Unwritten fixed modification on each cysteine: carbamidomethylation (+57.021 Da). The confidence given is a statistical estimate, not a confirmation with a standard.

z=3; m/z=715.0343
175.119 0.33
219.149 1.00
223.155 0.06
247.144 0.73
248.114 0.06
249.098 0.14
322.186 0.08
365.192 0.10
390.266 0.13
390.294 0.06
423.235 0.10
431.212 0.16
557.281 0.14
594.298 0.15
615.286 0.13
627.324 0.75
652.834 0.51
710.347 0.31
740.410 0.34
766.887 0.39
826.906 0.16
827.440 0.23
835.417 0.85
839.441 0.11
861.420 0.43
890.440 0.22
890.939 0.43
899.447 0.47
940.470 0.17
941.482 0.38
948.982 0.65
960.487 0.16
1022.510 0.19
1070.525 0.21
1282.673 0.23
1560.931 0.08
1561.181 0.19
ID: VFVQHIDVLENSLGFTFR with a sodium ion in place of a proton (+21.982 Da); the site is not settled
Certainty: 90%
From protein: Alpha-2u globulin (Obp3, Q63213); Residues: 59-76; Protein's organism: Rattus norvegicus; Precursor neutral mass: 2142.081 Da
Peak annotations: 175.12: y1; 322.19: y2; 423.24: y3; 627.32: y5; 740.41: y6; 827.44: y7; 941.48: y8; 1070.53: y9; 1282.67: y11; 710.35: y12²⁺; 766.89: y13²⁺; 835.42: y14²⁺; 899.45: y15²⁺; 948.98: y16²⁺; 1022.51: y17²⁺; 247.14: b2; 861.42: b7; 431.21: b7²⁺; 960.49: b8; 826.91: y14-NH3²⁺; 890.44: y15-H2O²⁺; 890.94: y15-NH3²⁺; 940.47: y16-NH3²⁺; 594.30: b5-NH3; 219.15: a2; 365.19: int(VQH)

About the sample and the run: The sample originates from Rattus norvegicus. Recorded for this sample: method: nanoLC-MS/MS, data-dependent acquisition, label-free. Protein cleavage by trypsin.